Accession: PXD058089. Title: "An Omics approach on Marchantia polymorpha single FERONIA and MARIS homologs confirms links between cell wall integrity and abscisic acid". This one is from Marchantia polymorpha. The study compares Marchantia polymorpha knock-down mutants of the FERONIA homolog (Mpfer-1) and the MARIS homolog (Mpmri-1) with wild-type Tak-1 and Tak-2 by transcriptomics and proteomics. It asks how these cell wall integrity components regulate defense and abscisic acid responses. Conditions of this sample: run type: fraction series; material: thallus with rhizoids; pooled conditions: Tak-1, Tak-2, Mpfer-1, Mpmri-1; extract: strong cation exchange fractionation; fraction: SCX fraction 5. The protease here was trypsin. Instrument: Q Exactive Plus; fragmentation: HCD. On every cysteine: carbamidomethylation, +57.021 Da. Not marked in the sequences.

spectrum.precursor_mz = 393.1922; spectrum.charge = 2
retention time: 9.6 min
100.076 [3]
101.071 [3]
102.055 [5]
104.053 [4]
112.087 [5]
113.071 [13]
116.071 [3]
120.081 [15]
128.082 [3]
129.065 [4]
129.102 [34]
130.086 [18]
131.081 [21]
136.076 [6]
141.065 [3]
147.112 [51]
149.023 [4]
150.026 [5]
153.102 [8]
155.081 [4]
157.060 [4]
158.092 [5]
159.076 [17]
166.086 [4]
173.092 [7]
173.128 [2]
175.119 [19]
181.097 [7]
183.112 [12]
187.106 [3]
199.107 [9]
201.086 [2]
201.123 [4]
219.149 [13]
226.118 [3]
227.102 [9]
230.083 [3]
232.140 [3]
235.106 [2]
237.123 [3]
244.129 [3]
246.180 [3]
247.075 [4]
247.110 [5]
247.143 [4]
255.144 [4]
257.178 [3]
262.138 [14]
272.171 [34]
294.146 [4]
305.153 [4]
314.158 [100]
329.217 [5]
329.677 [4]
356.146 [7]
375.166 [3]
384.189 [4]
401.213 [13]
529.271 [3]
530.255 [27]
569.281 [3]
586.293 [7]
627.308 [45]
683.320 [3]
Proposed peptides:
- GTPEEPR, probability 0.98
Modifications: none
Mass error: -2.1 ppm
Matched intensity: 52%
Bonds covered: 5 of 6
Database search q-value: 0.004
Taxon: Marchantia polymorpha
Precursor neutral mass: 784.370 Da
Annotated peaks:
- imm E, 102.055
- imm R-NH3, 112.087
- a2+, 131.081
- b2-H2O+, 141.065
- y1-NH3+, 158.092
- b2+, 159.076
- y1+, 175.119
- TP-H2O internal, 181.097
- TP internal, 199.107
- PE internal, 227.102
- y2-NH3+, 255.144
- y2+, 272.171
- y5-H2O++, 305.153
- y5++, 314.158
- PEE internal, 356.146
- prec-H2O++, 384.189
- y3+, 401.213
- y4+, 530.255
- y5+, 627.308